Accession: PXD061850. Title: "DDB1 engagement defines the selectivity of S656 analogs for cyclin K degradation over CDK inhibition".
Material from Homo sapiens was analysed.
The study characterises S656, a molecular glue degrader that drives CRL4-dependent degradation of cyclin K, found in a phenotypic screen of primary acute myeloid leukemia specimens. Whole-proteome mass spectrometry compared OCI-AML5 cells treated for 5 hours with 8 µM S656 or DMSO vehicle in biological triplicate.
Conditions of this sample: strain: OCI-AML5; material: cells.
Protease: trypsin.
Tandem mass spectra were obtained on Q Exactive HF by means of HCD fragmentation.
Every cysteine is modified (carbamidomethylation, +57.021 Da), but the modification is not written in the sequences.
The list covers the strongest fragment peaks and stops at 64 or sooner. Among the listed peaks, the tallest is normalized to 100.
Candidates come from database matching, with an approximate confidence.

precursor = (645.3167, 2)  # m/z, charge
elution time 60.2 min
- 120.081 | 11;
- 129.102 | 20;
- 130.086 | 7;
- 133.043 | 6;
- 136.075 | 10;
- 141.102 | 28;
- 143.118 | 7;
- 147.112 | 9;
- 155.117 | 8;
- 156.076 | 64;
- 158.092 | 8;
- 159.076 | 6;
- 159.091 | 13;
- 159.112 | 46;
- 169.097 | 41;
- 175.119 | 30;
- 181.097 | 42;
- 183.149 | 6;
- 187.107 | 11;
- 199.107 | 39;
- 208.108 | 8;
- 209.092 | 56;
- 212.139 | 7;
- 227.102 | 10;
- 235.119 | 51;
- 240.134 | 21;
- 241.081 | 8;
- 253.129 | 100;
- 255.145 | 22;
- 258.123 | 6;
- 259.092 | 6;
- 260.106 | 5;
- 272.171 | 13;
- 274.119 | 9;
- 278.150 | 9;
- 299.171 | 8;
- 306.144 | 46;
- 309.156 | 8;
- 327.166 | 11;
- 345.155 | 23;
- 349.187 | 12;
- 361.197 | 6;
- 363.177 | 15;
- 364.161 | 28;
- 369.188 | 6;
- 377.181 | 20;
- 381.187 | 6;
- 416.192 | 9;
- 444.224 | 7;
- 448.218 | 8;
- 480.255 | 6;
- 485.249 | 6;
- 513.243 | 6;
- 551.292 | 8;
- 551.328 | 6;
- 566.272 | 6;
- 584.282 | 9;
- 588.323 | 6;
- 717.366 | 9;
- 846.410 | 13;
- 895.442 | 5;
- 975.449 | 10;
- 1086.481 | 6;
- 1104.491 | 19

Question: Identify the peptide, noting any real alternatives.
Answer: EPPAASWAVQPH 99%

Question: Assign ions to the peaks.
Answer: 156.076 = y1, 159.091 = imm. W, 199.107 = a2, 209.092 = b2-H2O, 227.102 = b2, 235.119 = y2-H2O, 240.134 = int PAA, 253.129 = y2, 299.171 = int AVQ, 306.144 = b3-H2O, 327.166 = int PAAS, 345.155 = int ASW, 363.177 = y3-H2O, 364.161 = y3-NH3, 369.188 = y6^2+, 377.181 = b4-H2O, 381.187 = y3, 416.192 = int AASW, 444.224 = int SWAV, 480.255 = y4, 485.249 = int WAVQ, 513.243 = int PAASW, 551.292 = y5, 584.282 = int PAASWA, 895.442 = y8

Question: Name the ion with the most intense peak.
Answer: The ion observed at m/z 253.129 is y2. It represents the last 2 residues (PH), charge 1+.

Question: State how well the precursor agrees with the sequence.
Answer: Since the calculated m/z is 645.3173, the error works out to -0.9 ppm.